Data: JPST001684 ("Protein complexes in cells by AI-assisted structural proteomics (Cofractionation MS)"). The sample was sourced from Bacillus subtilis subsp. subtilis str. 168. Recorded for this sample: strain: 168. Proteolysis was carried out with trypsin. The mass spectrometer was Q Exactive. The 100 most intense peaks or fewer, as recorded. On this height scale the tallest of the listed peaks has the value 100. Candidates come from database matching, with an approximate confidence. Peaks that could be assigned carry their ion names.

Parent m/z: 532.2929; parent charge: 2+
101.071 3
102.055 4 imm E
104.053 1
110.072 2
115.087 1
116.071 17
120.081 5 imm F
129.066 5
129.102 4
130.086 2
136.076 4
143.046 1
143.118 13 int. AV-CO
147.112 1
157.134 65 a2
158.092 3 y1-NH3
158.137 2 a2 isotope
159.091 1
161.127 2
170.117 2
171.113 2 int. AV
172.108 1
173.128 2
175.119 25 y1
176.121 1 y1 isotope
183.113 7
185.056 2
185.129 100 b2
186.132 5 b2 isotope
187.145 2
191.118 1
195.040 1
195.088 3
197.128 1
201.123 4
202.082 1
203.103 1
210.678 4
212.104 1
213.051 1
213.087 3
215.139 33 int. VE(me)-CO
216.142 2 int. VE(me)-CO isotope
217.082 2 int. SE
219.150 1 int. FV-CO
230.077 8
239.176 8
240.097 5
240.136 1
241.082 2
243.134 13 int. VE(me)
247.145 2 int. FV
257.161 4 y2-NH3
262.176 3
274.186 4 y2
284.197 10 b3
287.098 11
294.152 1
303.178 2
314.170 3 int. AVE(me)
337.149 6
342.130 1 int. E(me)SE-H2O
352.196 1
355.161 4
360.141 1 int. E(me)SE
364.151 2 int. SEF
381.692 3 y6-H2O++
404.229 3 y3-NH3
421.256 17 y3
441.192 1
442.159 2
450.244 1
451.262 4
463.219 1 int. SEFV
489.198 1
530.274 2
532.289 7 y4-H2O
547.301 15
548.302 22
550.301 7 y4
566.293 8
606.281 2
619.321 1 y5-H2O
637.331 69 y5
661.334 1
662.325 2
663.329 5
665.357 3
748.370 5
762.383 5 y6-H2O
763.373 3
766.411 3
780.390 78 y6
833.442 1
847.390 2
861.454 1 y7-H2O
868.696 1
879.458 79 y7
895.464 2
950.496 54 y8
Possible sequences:
- IAVE(me)SEFVR [fairly confident, 90%]
Theoretical neutral mass: 1062.5710 Da | Precursor mass error: +0.3 ppm | Share of listed intensity explained: 74% | Bond coverage: 8 of 8 | Protein match: Branched-chain-amino-acid aminotransferase 2 (ilvK, P39576) | Protein positions: 179-187 | Protein's organism: Bacillus subtilis | Neutral mass: 1062.571 Da